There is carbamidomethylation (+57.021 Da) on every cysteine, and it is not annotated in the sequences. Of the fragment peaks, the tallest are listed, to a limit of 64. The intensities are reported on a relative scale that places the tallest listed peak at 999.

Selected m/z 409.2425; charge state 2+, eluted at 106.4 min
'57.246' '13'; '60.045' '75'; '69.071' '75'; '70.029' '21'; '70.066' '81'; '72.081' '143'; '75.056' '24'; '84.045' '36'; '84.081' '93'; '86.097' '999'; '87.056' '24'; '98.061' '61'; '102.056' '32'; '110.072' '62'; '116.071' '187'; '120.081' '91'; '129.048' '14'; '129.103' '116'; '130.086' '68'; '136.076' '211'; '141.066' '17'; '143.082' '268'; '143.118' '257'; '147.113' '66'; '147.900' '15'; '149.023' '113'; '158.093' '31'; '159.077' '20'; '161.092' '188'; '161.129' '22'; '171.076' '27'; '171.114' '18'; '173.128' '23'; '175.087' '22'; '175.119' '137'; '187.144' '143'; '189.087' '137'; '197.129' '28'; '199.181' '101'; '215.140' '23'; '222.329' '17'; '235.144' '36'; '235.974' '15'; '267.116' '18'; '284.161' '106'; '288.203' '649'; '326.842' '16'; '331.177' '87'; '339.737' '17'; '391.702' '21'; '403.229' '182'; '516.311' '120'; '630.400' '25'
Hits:
1) STILDLR (secure)
Formula: C35H64N10O12 | Theoretical neutral mass: 816.4705 Da | Precursor error: -0.1 ppm | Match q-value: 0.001 | Measured neutral mass: 816.470 Da | Stretches of unproven order: S1-T2
Matched peaks:
60.05: a1+
86.10: L/I immonium
158.09: y1-NH3+
161.09: a2+
171.08: b2-H2O+
175.12: y1+
187.14: internal TI-CO
189.09: b2+
197.13: internal TI-H2O
215.14: internal TI
284.16: b3-H2O+
288.20: y2+
403.23: y3+
516.31: y4+

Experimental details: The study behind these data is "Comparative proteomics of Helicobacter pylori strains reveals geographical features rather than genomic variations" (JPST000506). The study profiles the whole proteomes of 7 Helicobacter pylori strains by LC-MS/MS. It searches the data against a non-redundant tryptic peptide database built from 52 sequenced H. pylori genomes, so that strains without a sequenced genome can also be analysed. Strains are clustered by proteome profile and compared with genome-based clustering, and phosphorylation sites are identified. Conditions of this sample: organism: Helicobacter pylori. The sample was digested using trypsin.